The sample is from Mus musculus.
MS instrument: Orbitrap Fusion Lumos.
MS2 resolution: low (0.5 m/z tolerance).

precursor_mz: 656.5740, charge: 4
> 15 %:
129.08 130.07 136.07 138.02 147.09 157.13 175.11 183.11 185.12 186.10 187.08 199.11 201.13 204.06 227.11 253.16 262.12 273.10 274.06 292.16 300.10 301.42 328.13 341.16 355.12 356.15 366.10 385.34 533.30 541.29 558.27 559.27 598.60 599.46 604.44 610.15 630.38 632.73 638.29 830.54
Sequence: no reliable match